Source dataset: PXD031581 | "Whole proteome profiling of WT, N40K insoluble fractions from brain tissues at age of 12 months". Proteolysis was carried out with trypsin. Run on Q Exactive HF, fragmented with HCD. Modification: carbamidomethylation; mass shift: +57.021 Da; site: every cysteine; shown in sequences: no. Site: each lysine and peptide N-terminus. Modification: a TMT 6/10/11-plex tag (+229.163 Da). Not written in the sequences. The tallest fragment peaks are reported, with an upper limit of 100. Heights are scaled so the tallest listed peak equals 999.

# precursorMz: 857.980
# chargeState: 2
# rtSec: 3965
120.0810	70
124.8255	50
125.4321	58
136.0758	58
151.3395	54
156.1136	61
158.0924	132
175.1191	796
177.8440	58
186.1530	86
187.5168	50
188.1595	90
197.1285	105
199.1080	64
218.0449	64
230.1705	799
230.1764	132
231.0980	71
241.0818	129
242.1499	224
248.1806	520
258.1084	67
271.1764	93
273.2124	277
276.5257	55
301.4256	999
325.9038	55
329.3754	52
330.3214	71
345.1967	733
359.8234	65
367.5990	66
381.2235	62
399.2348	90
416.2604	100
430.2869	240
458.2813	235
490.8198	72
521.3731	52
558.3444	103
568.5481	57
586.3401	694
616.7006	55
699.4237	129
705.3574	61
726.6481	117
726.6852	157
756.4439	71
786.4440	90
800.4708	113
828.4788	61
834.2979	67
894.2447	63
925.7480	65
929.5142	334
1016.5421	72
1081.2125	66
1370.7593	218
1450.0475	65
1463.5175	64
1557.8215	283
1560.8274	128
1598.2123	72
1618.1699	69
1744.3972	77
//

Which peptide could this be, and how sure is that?
DLQITEIQEQLR
Posterior probability: 0.99

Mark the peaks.
- y1-NH3, 158.0924
- y1, 175.1191
- intact tag, 230.1705
- int(TE), 231.0980
- int(LQ), 242.1499
- int(QE), 258.1084
- y2-NH3, 271.1764
- b1, 345.1967
- y3-NH3, 399.2348
- y3, 416.2604
- a2, 430.2869
- b2, 458.2813
- a3, 558.3444
- b3, 586.3401
- b4, 699.4237
- y6, 786.4440
- b5, 800.4708
- b6, 929.5142
- y8, 1016.5421
- y11, 1370.7593

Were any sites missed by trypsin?
Count: 0.

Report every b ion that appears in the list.
b1, b2, b3, b4, b5 and b6.